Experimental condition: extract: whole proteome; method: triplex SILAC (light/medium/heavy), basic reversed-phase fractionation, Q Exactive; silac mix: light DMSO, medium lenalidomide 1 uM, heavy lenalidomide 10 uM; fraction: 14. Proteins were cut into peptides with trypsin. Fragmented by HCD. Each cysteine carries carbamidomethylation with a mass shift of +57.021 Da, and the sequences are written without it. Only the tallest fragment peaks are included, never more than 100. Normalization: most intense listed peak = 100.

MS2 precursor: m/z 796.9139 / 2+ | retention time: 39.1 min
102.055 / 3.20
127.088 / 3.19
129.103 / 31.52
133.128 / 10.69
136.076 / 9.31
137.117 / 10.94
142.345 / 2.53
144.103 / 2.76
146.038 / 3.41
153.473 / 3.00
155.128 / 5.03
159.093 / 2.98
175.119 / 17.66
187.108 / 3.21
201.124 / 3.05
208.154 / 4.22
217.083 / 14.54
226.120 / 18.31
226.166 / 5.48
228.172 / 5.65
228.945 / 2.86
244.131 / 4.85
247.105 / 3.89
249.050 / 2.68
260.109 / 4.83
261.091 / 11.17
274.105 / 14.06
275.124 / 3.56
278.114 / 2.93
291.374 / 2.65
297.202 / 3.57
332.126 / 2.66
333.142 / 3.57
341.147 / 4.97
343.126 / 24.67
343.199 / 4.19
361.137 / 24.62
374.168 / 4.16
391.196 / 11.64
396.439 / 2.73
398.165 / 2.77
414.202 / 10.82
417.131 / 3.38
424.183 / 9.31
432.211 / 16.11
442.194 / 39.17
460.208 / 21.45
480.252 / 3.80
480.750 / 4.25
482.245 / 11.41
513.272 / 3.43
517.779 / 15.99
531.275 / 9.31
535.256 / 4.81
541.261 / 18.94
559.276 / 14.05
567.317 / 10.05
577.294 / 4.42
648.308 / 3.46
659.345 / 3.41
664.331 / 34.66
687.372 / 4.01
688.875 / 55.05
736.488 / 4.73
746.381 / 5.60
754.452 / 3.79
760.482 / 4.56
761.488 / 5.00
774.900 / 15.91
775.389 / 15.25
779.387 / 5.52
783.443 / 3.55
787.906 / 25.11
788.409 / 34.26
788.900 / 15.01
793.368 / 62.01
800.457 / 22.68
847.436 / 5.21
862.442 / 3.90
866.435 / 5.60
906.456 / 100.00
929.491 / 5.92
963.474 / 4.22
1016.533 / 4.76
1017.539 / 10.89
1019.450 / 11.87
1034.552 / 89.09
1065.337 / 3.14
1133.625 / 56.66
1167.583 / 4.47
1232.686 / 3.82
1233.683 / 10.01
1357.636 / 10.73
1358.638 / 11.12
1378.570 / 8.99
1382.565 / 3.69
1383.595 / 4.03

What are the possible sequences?
TDGSVVKLESSVSER
Posterior probability: 99%

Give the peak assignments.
{"immonium E": 102.055, "y1": 175.119, "int(SV)": 187.108, "b2": 217.083, "int(GSV-H2O)": 226.120, "int(VK)": 228.172, "int(GSV)": 244.131, "b3": 274.105, "a4": 333.142, "b4-H2O": 343.126, "int(GSVV)": 343.199, "b4": 361.137, "y3-NH3": 374.168, "y3": 391.196, "a5": 432.211, "b5-H2O": 442.194, "b5": 460.208, "y9++": 517.779, "a6": 531.275, "b6-H2O": 541.261, "b6": 559.276, "y10++": 567.317, "y5": 577.294, "y6": 664.331, "b7": 687.372, "y13++": 688.875, "y14++": 746.381, "p-H2O++": 787.906, "p-NH3++": 788.409, "y7": 793.368, "b8": 800.457, "y8": 906.456, "b9": 929.491, "b10": 1016.533, "y9-NH3": 1017.539, "y9": 1034.552, "y10": 1133.625, "y11": 1232.686}

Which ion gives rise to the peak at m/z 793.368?
That peak, m/z 793.368, is y7: the last 7 residues (ESSVSER), charge 1+.

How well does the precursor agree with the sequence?
m/z calculated: 796.9099. Resulting error: +5.0 ppm.